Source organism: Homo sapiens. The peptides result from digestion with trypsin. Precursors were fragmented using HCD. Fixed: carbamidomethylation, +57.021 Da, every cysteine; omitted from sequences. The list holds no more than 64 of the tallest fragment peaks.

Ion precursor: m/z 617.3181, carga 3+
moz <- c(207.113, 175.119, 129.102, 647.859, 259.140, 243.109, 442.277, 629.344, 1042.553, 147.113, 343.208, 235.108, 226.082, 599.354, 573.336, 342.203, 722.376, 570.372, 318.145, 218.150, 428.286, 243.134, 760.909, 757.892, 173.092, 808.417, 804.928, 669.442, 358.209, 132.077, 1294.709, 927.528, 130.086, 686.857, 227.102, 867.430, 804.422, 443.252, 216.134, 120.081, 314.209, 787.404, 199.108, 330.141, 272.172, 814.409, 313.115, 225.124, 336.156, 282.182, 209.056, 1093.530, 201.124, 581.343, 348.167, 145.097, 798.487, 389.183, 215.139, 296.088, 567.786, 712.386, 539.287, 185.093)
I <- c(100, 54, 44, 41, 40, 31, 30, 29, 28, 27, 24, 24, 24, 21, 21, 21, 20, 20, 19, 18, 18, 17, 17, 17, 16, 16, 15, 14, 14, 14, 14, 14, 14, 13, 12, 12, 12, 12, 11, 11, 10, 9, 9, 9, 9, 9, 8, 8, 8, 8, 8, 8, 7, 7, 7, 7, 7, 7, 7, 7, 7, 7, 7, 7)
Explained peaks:
ion	m/z
y1 +R	175.119
y2 +P	272.172
y3 +A	343.208
y4 +V	442.277
y5 +K	570.372
y6 +V	669.442
y7 +E	798.487
y8 +E	927.528
y9 +D	1042.553
y11^2 +SK	629.344
y12^2 +D	686.857
y13^2 +A	722.376
y14^2 +A	757.892
y15^2 +T	808.417
b2 +SF	235.108
b3 +T	336.156
b3-18	318.145
b4-18	389.183
a2	207.113
internal-TA-28	145.097
internal-TA	173.092
internal-SK	216.134
imm. F	120.081
Candidate: SFTAADSKDEEVKVAPR
Certainty: 0.90
Mods: none | Chemical formula: C79H128N22O29 | Calculated monoisotopic mass: 1848.9218 Da | Precursor error: +5.8 ppm | Share of listed intensity explained: 45% | From protein: Solute carrier family 66 member 2 (SLC66A2, Q8N2U9) | Protein's organism: Homo sapiens | Neutral mass: 1848.932 Da